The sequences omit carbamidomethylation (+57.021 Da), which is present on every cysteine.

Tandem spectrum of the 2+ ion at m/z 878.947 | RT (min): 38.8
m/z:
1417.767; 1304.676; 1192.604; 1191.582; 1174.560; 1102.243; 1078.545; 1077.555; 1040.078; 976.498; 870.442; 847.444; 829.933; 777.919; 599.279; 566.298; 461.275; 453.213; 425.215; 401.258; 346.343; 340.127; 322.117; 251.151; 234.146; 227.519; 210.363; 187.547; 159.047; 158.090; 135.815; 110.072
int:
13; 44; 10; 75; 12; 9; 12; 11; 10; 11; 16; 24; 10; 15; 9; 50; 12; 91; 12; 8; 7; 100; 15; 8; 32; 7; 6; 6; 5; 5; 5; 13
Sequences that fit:
1. SDHLINTESEAVNLSK: 0.99
PTMs: none; Formula: C73H121N21O29; Theoretical neutral mass: 1755.8639 Da; Bond coverage: 10 of 15; Source protein: DNA cross-link repair 1A protein (DCLRE1A, Q6PJP8); Protein positions: 653-668; Species: Homo sapiens; Neutral mass: 1755.879 Da
Peak assignments: {"234.146": "y2", "461.275": "y4", "847.444": "y8", "976.498": "y9", "1077.555": "y10", "1191.582": "y11", "1304.676": "y12", "1417.767": "y13", "777.919": "y14 2+", "340.127": "b3", "453.213": "b4", "566.298": "b5", "599.279": "b11 2+", "1174.560": "y11-NH3", "322.117": "b3-H2O", "425.215": "a4", "870.442": "parent-NH3 2+", "251.151": "internal HL", "110.072": "immonium H"}

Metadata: Source species: Homo sapiens. Protein cleavage by trypsin. Fragmentation mode: HCD.